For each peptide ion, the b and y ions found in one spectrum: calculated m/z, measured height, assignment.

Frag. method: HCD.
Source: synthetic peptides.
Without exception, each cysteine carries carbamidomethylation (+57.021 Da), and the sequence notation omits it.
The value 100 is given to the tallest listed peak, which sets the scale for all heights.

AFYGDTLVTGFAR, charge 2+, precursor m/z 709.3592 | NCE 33
1036.542 [100.0%] "y10";
650.362 [86.0%] "y6";
551.294 [83.0%] "y5";
1199.605 [58.0%] "y11";
219.113 [56.0%] "b2";
864.494 [53.0%] "y8";
763.446 [44.0%] "y7";
450.246 [33.0%] "y4";
979.521 [29.0%] "y9";
175.119 [13.0%] "y1";
246.156 [9.0%] "y2";
382.176 [6.0%] "b3";
393.224 [5.0%] "y3";
655.272 [4.0%] "b6";
439.198 [3.0%] "b4";
554.225 [3.0%] "b5";
600.306 [2.0%] "y11(2+)";
768.356 [2.0%] "b7"

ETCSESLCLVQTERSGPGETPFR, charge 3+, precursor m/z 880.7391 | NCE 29
1017.507 [100.0%] "y18(2+)";
917.449 [84.0%] "y16(2+)";
1125.545 [60.0%] "y20(2+)";
973.991 [44.0%] "y17(2+)";
1082.029 [41.0%] "y19(2+)";
731.358 [38.0%] "y13(2+)";
780.892 [31.0%] "y14(2+)";
837.434 [31.0%] "y15(2+)";
1205.560 [28.0%] "y21(2+)";
667.328 [18.0%] "y12(2+)";
520.288 [6.0%] "y4";
552.283 [6.0%] "y10(2+)";
616.805 [5.0%] "y11(2+)";
231.098 [4.0%] "b2";
803.405 [4.0%] "y7";
391.128 [3.0%] "b3";
402.206 [3.0%] "y7(2+)";
947.458 [3.0%] "y9";
175.119 [2.0%] "y1";
419.240 [2.0%] "y3";
478.160 [2.0%] "b4";
860.426 [2.0%] "y8";
1103.559 [2.0%] "y10"

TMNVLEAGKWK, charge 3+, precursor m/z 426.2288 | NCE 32
831.472 [100.0%] "y7";
589.346 [82.0%] "y5";
718.388 [77.0%] "y6";
333.192 [51.0%] "y2";
518.309 [42.0%] "y4";
347.138 [36.0%] "b3";
233.095 [34.0%] "b2";
416.240 [20.0%] "y7(2+)";
446.207 [17.0%] "b4";
147.113 [16.0%] "y1";
295.176 [16.0%] "y5(2+)";
522.795 [12.0%] "y9(2+)";
465.774 [10.0%] "y8(2+)";
930.541 [10.0%] "y8";
461.287 [9.0%] "y3";
588.316 [5.0%] "y10(2+)";
259.658 [4.0%] "y4(2+)";
1044.584 [4.0%] "y9";
359.698 [3.0%] "y6(2+)";
559.291 [2.0%] "b5"

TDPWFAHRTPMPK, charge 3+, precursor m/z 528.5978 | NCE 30
684.356 [100.0%] "y11(2+)";
635.829 [39.0%] "y10(2+)";
542.790 [35.0%] "y9(2+)";
244.166 [26.0%] "y2";
217.082 [24.0%] "b2";
1084.572 [9.0%] "y9";
147.113 [7.0%] "y1";
937.504 [7.0%] "y8";
741.869 [6.0%] "y12(2+)";
866.466 [6.0%] "y7";
469.255 [5.0%] "y8(2+)";
472.259 [4.0%] "y4";
729.408 [3.0%] "y6";
433.737 [2.0%] "y7(2+)"

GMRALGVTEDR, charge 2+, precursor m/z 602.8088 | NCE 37
175.119 [100.0%] "y1";
290.146 [42.0%] "y2";
676.326 [42.0%] "y6";
860.447 [34.0%] "y8";
1030.499 [33.0%] "b10";
915.472 [22.0%] "b9";
789.410 [20.0%] "y7";
345.170 [17.0%] "b3";
685.381 [15.0%] "b7";
520.236 [11.0%] "y4";
586.313 [10.0%] "b6";
786.429 [10.0%] "b8";
189.069 [8.0%] "b2";
619.305 [4.0%] "y5";
529.292 [3.0%] "b5";
416.207 [2.0%] "b4"

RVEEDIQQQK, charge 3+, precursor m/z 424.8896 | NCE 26
629.289 [100.0%] "b5";
514.262 [47.0%] "b4";
531.289 [28.0%] "y4";
385.219 [21.0%] "b3";
742.373 [13.0%] "b6";
403.230 [7.0%] "y3";
147.113 [5.0%] "y1";
256.177 [5.0%] "b2";
644.373 [5.0%] "y5";
275.171 [4.0%] "y2";
266.148 [3.0%] "y4(2+)";
322.690 [3.0%] "y5(2+)";
759.400 [3.0%] "y6";
870.432 [3.0%] "b7";
257.635 [2.0%] "b4(2+)"

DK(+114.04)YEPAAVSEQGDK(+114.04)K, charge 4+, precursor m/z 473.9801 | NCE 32
905.432 [100.0%] "y7";
650.278 [99.0%] "b4";
561.299 [82.0%] "y4";
389.251 [78.0%] "y2";
521.235 [57.0%] "b3";
818.368 [43.0%] "b6";
358.172 [39.0%] "b2";
689.358 [34.0%] "y5";
504.278 [33.0%] "y3";
889.405 [24.0%] "b7";
622.318 [20.0%] "y11(2+)";
147.113 [15.0%] "y1";
374.169 [13.0%] "b5(2+)";
1075.538 [12.0%] "y9";
453.220 [11.0%] "y7(2+)";
1004.501 [10.0%] "y8";
345.182 [8.0%] "y5(2+)";
538.273 [8.0%] "y9(2+)";
445.206 [7.0%] "b7(2+)";
325.643 [6.0%] "b4(2+)";
261.121 [5.0%] "b3(2+)";
502.754 [5.0%] "y8(2+)";
747.331 [5.0%] "b5"

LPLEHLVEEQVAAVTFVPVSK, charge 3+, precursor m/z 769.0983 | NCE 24
777.451 [100.0%] "y7";
594.817 [78.0%] "b10(2+)";
430.266 [63.0%] "y4";
644.351 [56.0%] "b11(2+)";
679.869 [53.0%] "b12(2+)";
876.519 [51.0%] "y8";
1018.593 [51.0%] "y10";
947.556 [49.0%] "y9";
715.388 [45.0%] "b13(2+)";
676.403 [42.0%] "y6";
1188.626 [20.0%] "b10";
529.334 [19.0%] "y5";
764.922 [14.0%] "b14(2+)";
815.446 [14.0%] "b15(2+)";
802.482 [10.0%] "b7";
1060.567 [10.0%] "b9";
1287.694 [10.0%] "b11";
1117.662 [8.0%] "y11";
931.525 [7.0%] "b8";
234.145 [6.0%] "y2";
530.787 [5.0%] "b9(2+)";
1358.731 [5.0%] "b12";
438.763 [4.0%] "y8(2+)";
590.330 [4.0%] "b5";
1429.769 [4.0%] "b13";
211.144 [3.0%] "b2";
466.266 [3.0%] "b8(2+)";
703.414 [3.0%] "b6";
888.980 [3.0%] "b16(2+)";
938.514 [3.0%] "b17(2+)";
147.113 [2.0%] "y1";
389.229 [2.0%] "y7(2+)";
559.334 [2.0%] "y11(2+)";
509.800 [1.0%] "y10(2+)";
1096.602 [1.0%] "y20(2+)"

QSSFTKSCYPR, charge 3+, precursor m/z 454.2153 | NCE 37
682.298 [100.0%] "y5";
272.172 [31.0%] "y2";
595.266 [30.0%] "y4";
810.393 [20.0%] "y6";
435.235 [17.0%] "y3";
175.119 [15.0%] "y1";
405.700 [14.0%] "y6(2+)";
911.440 [14.0%] "y7";
456.224 [13.0%] "y7(2+)";
529.758 [4.0%] "y8(2+)";
216.098 [2.0%] "b2";
573.274 [2.0%] "y9(2+)"

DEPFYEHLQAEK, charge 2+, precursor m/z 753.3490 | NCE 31
631.314 [100.0%] "y10(2+)";
1017.500 [25.0%] "y8";
854.437 [15.0%] "y7";
725.394 [14.0%] "y6";
1261.621 [14.0%] "y10";
245.077 [13.0%] "b2";
1164.568 [11.0%] "y9";
347.193 [8.0%] "y3";
588.335 [8.0%] "y5";
147.113 [7.0%] "y1";
582.788 [7.0%] "y9(2+)";
342.130 [6.0%] "b3";
475.251 [6.0%] "y4";
509.254 [5.0%] "y8(2+)";
276.155 [4.0%] "y2";
489.198 [2.0%] "b4";
918.363 [2.0%] "b7";
1159.505 [2.0%] "b9";
652.261 [1.0%] "b5";
1031.447 [1.0%] "b8"

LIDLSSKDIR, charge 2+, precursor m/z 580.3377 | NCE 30
933.500 [100.0%] "y8";
705.389 [54.0%] "y6";
467.254 [48.0%] "y8(2+)";
342.202 [42.0%] "b3";
288.203 [39.0%] "y2";
523.796 [34.0%] "y9(2+)";
818.473 [25.0%] "y7";
227.175 [24.0%] "b2";
175.119 [22.0%] "y1";
618.357 [21.0%] "y5";
409.740 [20.0%] "y7(2+)";
872.472 [17.0%] "b8";
353.198 [7.0%] "y6(2+)";
403.230 [6.0%] "y3";
531.325 [6.0%] "y4";
1046.584 [3.0%] "y9";
455.286 [2.0%] "b4"